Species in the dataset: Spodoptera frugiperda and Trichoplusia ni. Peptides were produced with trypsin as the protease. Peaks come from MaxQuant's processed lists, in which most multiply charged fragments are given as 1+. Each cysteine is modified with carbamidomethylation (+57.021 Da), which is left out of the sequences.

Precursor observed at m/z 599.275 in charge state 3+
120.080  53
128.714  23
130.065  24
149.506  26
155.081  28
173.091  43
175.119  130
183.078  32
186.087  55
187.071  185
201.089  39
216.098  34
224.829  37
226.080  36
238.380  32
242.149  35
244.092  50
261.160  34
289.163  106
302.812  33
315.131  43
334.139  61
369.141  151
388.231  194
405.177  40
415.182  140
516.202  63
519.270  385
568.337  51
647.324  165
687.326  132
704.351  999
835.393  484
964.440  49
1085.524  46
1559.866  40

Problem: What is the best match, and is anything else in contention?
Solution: EAGEFLANEMGQMVNR
Confidence in the match: 0.99
Next best: none found

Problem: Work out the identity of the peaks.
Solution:
imm(F): 120.080
a2: 173.091
y1: 175.119
b2-H2O: 183.078
int. AN: 186.087
int. GE: 187.071
b2: 201.089
int. NE-CO: 216.098
int. NE: 244.092
int. FL: 261.160
y2: 289.163
int. ANE: 315.131
int. GEF: 334.139
b4-H2O: 369.141
y3: 388.231
int. AGEF: 405.177
b5-H2O: 516.202
y4: 519.270
y5: 647.324
y6-NH3: 687.326
y6: 704.351
y7: 835.393
y8: 964.440

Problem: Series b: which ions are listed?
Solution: b2.

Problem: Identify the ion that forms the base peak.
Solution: The ion y6 accounts for m/z 704.351: the last 6 residues (GQMVNR), charge 1+.

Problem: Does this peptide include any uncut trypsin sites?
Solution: None were missed.

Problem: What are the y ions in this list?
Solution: y1, y2, y3, y4, y5, y6, y7 and y8.